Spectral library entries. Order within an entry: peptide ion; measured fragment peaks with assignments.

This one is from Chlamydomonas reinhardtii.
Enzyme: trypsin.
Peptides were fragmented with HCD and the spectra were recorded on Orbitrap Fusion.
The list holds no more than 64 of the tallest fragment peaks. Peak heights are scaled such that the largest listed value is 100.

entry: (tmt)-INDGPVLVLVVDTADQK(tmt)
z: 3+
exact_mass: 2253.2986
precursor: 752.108
data:
- {mass: 104.604, I: 3}
- {mass: 107.966, I: 13}
- {mass: 137.565, I: 3}
- {mass: 173.468, I: 57}
- {mass: 173.487, I: 11}
- {mass: 195.645, I: 6}
- {mass: 211.384, I: 5}
- {mass: 212.102, I: 11}
- {mass: 213.160, I: 9, annotation: "int VL"}
- {mass: 247.128, I: 7}
- {mass: 269.868, I: 6}
- {mass: 272.128, I: 6}
- {mass: 282.009, I: 6}
- {mass: 363.704, I: 24}
- {mass: 376.277, I: 25, annotation: "y1"}
- {mass: 399.240, I: 14}
- {mass: 413.238, I: 25}
- {mass: 469.779, I: 72}
- {mass: 487.308, I: 9, annotation: "y2-NH3"}
- {mass: 504.336, I: 37, annotation: "y2"}
- {mass: 519.314, I: 66}
- {mass: 545.064, I: 6}
- {mass: 572.324, I: 14, annotation: "b3"}
- {mass: 575.853, I: 9}
- {mass: 619.361, I: 43, annotation: "y3"}
- {mass: 620.373, I: 11}
- {mass: 625.363, I: 6}
- {mass: 629.349, I: 24, annotation: "b4"}
- {mass: 638.028, I: 6, annotation: "y16³⁺"}
- {mass: 690.392, I: 26, annotation: "y4"}
- {mass: 691.409, I: 11}
- {mass: 721.158, I: 7}
- {mass: 734.957, I: 27}
- {mass: 735.448, I: 7}
- {mass: 742.941, I: 6}
- {mass: 769.539, I: 9}
- {mass: 791.443, I: 37, annotation: "y5"}
- {mass: 825.467, I: 100, annotation: "b6"}
- {mass: 888.462, I: 12, annotation: "y6-H2O"}
- {mass: 906.470, I: 61, annotation: "y6"}
- {mass: 938.551, I: 76, annotation: "b7"}
- {mass: 987.524, I: 9, annotation: "y7-H2O"}
- {mass: 1005.544, I: 49, annotation: "y7"}
- {mass: 1037.621, I: 71, annotation: "b8"}
- {mass: 1050.424, I: 7}
- {mass: 1069.568, I: 7}
- {mass: 1104.606, I: 21, annotation: "y8"}
- {mass: 1105.634, I: 9}
- {mass: 1150.709, I: 25, annotation: "b9"}
- {mass: 1189.409, I: 7}
- {mass: 1215.791, I: 7}
- {mass: 1217.682, I: 12, annotation: "y9"}
- {mass: 1218.721, I: 9}
- {mass: 1249.764, I: 9, annotation: "b10"}
- {mass: 1544.072, I: 7}
- {mass: 1651.554, I: 7}
- {mass: 1922.758, I: 9}
- {mass: 1930.732, I: 11}
Reliability: very strong, 99%

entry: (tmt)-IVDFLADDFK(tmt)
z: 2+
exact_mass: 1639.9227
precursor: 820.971
data:
- {mass: 107.966, I: 10}
- {mass: 115.245, I: 2}
- {mass: 173.150, I: 8}
- {mass: 173.476, I: 26}
- {mass: 176.158, I: 3}
- {mass: 208.564, I: 6}
- {mass: 214.065, I: 5}
- {mass: 222.750, I: 5}
- {mass: 230.170, I: 91, annotation: "whole tag"}
- {mass: 311.657, I: 6}
- {mass: 315.258, I: 35, annotation: "a1"}
- {mass: 334.219, I: 6}
- {mass: 343.254, I: 61, annotation: "b1"}
- {mass: 363.488, I: 5}
- {mass: 369.319, I: 6}
- {mass: 376.277, I: 37, annotation: "y1"}
- {mass: 442.323, I: 29, annotation: "b2"}
- {mass: 523.344, I: 96, annotation: "y2"}
- {mass: 557.351, I: 100, annotation: "b3"}
- {mass: 638.373, I: 55, annotation: "y3"}
- {mass: 704.424, I: 42, annotation: "b4"}
- {mass: 711.943, I: 6}
- {mass: 753.396, I: 31, annotation: "y4"}
- {mass: 788.965, I: 29}
- {mass: 789.478, I: 19}
- {mass: 792.424, I: 6}
- {mass: 795.950, I: 6}
- {mass: 810.435, I: 6}
- {mass: 811.479, I: 7}
- {mass: 811.964, I: 17, annotation: "p-H2O²⁺"}
- {mass: 817.499, I: 32, annotation: "b5"}
- {mass: 824.441, I: 41, annotation: "y5"}
- {mass: 825.433, I: 10}
- {mass: 841.424, I: 5}
- {mass: 888.532, I: 14, annotation: "b6"}
- {mass: 889.549, I: 9}
- {mass: 930.209, I: 5}
- {mass: 937.517, I: 31, annotation: "y6"}
- {mass: 1003.573, I: 42, annotation: "b7"}
- {mass: 1020.605, I: 6}
- {mass: 1028.509, I: 6}
- {mass: 1084.587, I: 78, annotation: "y7"}
- {mass: 1100.163, I: 6}
- {mass: 1117.567, I: 7}
- {mass: 1118.596, I: 71, annotation: "b8"}
- {mass: 1199.616, I: 45, annotation: "y8"}
- {mass: 1256.775, I: 6}
- {mass: 1265.656, I: 16, annotation: "b9"}
- {mass: 1283.659, I: 7}
- {mass: 1293.561, I: 6}
- {mass: 1298.684, I: 52, annotation: "y9"}
- {mass: 1411.744, I: 16}
- {mass: 1421.856, I: 6}
- {mass: 1468.796, I: 10}
- {mass: 1483.802, I: 61}
- {mass: 1485.825, I: 39}
- {mass: 1486.812, I: 70}
- {mass: 1487.786, I: 25}
- {mass: 1527.977, I: 5}
Reliability: very strong, 99%

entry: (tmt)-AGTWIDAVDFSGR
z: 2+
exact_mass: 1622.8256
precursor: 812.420
data:
- {mass: 120.081, I: 6, annotation: "immonium F"}
- {mass: 158.093, I: 5, annotation: "y1-NH3"}
- {mass: 163.298, I: 3}
- {mass: 173.149, I: 2}
- {mass: 173.467, I: 6}
- {mass: 175.119, I: 10, annotation: "y1"}
- {mass: 186.153, I: 2}
- {mass: 215.115, I: 4, annotation: "y2-NH3"}
- {mass: 230.170, I: 24, annotation: "whole tag"}
- {mass: 232.141, I: 3, annotation: "y2"}
- {mass: 235.108, I: 2, annotation: "int FS"}
- {mass: 273.212, I: 10, annotation: "a1"}
- {mass: 286.139, I: 3, annotation: "int DAV"}
- {mass: 301.208, I: 19, annotation: "b1"}
- {mass: 302.146, I: 8, annotation: "y3-NH3"}
- {mass: 319.172, I: 4, annotation: "y3"}
- {mass: 358.228, I: 9, annotation: "b2"}
- {mass: 401.166, I: 2, annotation: "int DAVD"}
- {mass: 415.250, I: 2}
- {mass: 431.281, I: 7, annotation: "a3"}
- {mass: 437.237, I: 6}
- {mass: 449.217, I: 4, annotation: "y4-NH3"}
- {mass: 459.277, I: 17, annotation: "b3"}
- {mass: 466.242, I: 81, annotation: "y4"}
- {mass: 472.760, I: 4}
- {mass: 564.243, I: 4, annotation: "y5-NH3"}
- {mass: 581.269, I: 7, annotation: "y5"}
- {mass: 617.361, I: 10, annotation: "a4"}
- {mass: 627.347, I: 2, annotation: "b4-H2O"}
- {mass: 645.357, I: 24, annotation: "b4"}
- {mass: 680.335, I: 4, annotation: "y6"}
- {mass: 730.443, I: 4, annotation: "a5"}
- {mass: 751.374, I: 78, annotation: "y7"}
- {mass: 758.442, I: 19, annotation: "b5"}
- {mass: 775.466, I: 2}
- {mass: 790.406, I: 9}
- {mass: 797.416, I: 3}
- {mass: 803.418, I: 23, annotation: "p-H2O²⁺"}
- {mass: 849.380, I: 3, annotation: "y8-NH3"}
- {mass: 866.402, I: 16, annotation: "y8"}
- {mass: 872.467, I: 3}
- {mass: 873.469, I: 72, annotation: "b6"}
- {mass: 907.481, I: 3}
- {mass: 944.506, I: 24, annotation: "b7"}
- {mass: 979.484, I: 15, annotation: "y9"}
- {mass: 1015.577, I: 3, annotation: "a8"}
- {mass: 1043.575, I: 16, annotation: "b8"}
- {mass: 1140.586, I: 3, annotation: "b9-H2O"}
- {mass: 1157.597, I: 3}
- {mass: 1158.602, I: 64, annotation: "b9"}
- {mass: 1165.565, I: 19, annotation: "y10"}
- {mass: 1266.606, I: 7, annotation: "y11"}
- {mass: 1305.650, I: 6}
- {mass: 1323.637, I: 24, annotation: "y12"}
- {mass: 1392.694, I: 3, annotation: "b11"}
- {mass: 1394.673, I: 15}
- {mass: 1425.702, I: 3}
- {mass: 1433.679, I: 2}
- {mass: 1449.727, I: 3, annotation: "b12"}
- {mass: 1451.714, I: 10}
- {mass: 1452.682, I: 7}
- {mass: 1467.735, I: 4}
- {mass: 1468.795, I: 5}
- {mass: 1469.717, I: 100}
Reliability: very strong, 99%

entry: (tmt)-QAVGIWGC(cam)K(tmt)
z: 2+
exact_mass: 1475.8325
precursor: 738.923
data:
- {mass: 136.075, I: 4}
- {mass: 146.631, I: 3}
- {mass: 173.150, I: 5}
- {mass: 173.470, I: 8}
- {mass: 175.118, I: 4}
- {mass: 176.160, I: 7}
- {mass: 230.170, I: 60, annotation: "whole tag"}
- {mass: 231.097, I: 3}
- {mass: 270.108, I: 3}
- {mass: 288.120, I: 5}
- {mass: 330.235, I: 16, annotation: "a1"}
- {mass: 358.229, I: 48, annotation: "b1"}
- {mass: 371.158, I: 9}
- {mass: 376.275, I: 26, annotation: "y1"}
- {mass: 389.168, I: 4}
- {mass: 401.271, I: 7, annotation: "a2"}
- {mass: 429.266, I: 49, annotation: "b2"}
- {mass: 500.340, I: 10, annotation: "a3"}
- {mass: 528.336, I: 45, annotation: "b3"}
- {mass: 534.219, I: 4}
- {mass: 536.305, I: 11, annotation: "y2"}
- {mass: 574.378, I: 3}
- {mass: 585.357, I: 39, annotation: "b4"}
- {mass: 593.329, I: 46, annotation: "y3"}
- {mass: 622.285, I: 3}
- {mass: 661.364, I: 9}
- {mass: 670.449, I: 14, annotation: "a5"}
- {mass: 693.427, I: 5}
- {mass: 697.446, I: 3}
- {mass: 698.442, I: 48, annotation: "b5"}
- {mass: 706.346, I: 11}
- {mass: 716.417, I: 4}
- {mass: 729.926, I: 13, annotation: "p-H2O²⁺"}
- {mass: 730.413, I: 26, annotation: "p-NH3²⁺"}
- {mass: 776.389, I: 17}
- {mass: 778.406, I: 3}
- {mass: 779.408, I: 69, annotation: "y4"}
- {mass: 791.414, I: 3}
- {mass: 792.390, I: 5}
- {mass: 856.527, I: 5, annotation: "a6"}
- {mass: 875.461, I: 15, annotation: "y5-NH3"}
- {mass: 884.522, I: 18, annotation: "b6"}
- {mass: 891.463, I: 3}
- {mass: 892.494, I: 15, annotation: "y5"}
- {mass: 904.505, I: 3}
- {mass: 941.547, I: 8, annotation: "b7"}
- {mass: 948.507, I: 4}
- {mass: 949.514, I: 80, annotation: "y6"}
- {mass: 974.529, I: 3}
- {mass: 999.597, I: 4}
- {mass: 1029.521, I: 3}
- {mass: 1048.582, I: 34, annotation: "y7"}
- {mass: 1073.570, I: 3}
- {mass: 1088.576, I: 6}
- {mass: 1101.570, I: 8, annotation: "b8"}
- {mass: 1119.615, I: 53, annotation: "y8"}
- {mass: 1230.672, I: 4}
- {mass: 1247.678, I: 19}
- {mass: 1301.700, I: 4}
- {mass: 1302.679, I: 5}
- {mass: 1304.701, I: 5}
- {mass: 1318.736, I: 6}
- {mass: 1319.714, I: 100}
- {mass: 1322.725, I: 54}
Reliability: very strong, 99%